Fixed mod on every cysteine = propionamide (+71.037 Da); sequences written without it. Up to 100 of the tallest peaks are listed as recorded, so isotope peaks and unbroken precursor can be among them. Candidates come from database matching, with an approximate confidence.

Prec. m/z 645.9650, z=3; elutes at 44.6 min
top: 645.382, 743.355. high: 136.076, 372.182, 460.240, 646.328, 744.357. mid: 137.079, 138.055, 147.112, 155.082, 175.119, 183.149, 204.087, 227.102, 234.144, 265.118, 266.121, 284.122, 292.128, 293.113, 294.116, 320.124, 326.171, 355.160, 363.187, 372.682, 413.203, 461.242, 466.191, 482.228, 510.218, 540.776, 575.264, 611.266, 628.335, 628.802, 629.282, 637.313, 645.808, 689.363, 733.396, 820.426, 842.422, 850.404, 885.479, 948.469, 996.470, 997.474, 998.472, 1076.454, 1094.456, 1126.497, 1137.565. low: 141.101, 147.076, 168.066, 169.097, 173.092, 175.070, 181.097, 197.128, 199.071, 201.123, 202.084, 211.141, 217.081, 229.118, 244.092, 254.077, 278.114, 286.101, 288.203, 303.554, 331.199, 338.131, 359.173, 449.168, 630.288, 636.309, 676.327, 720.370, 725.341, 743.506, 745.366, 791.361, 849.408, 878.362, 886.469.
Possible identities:
- SSYQPIDSSEVPADPESK	0.99
Mods: none | Elemental formula: C82H126N20O34 | Theoretical neutral mass: 1934.8745 Da | Precursor mass error: -0.7 ppm | Cleavages seen: 12 of 17 | Source protein: Angiotensin II receptor associated protein (AGTRAP, F6R2U7) | Residues: 197-214 | Protein's organism: Bos taurus
Assigned peaks: {"743.355": "y7", "460.240": "y4", "372.182": "y7++", "136.076": "imm(Y)", "744.357": "y7 iso1", "372.682": "y7++ iso1", "234.144": "y2", "292.128": "YQ internal", "284.122": "PAD internal", "629.282": "y6-NH3", "326.171": "PID internal", "575.264": "y5", "320.124": "b3-H2O", "466.191": "b4", "413.203": "y8-NH3++", "1094.456": "b10", "137.079": "imm(Y) iso1", "510.218": "PADPE internal", "842.422": "y8", "147.112": "y1", "1076.454": "b10-H2O", "183.149": "PI-CO internal", "461.242": "y4 iso1", "363.187": "y3", "227.102": "PE internal", "676.327": "b6", "725.341": "y7-H2O", "199.071": "SE-H2O internal", "745.366": "y7 iso2", "141.101": "PA-CO internal", "211.141": "PI internal", "630.288": "y6-NH3 iso1", "217.081": "SE internal", "197.128": "VP internal", "791.361": "b7", "201.123": "ID-CO internal", "169.097": "PA internal", "229.118": "ID internal", "175.070": "b2", "147.076": "a2", "449.168": "b4-NH3", "338.131": "b3", "173.092": "y3-H2O++"}

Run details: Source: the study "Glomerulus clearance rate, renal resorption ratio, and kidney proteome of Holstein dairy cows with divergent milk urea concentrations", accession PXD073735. Origin (species): Bos taurus. Sample conditions: strain: German Holstein; material: kidney cortex and medulla; medium: total mixed ration, 15% crude protein. The digesting enzyme was trypsin. MS/MS acquired on Q Exactive HF.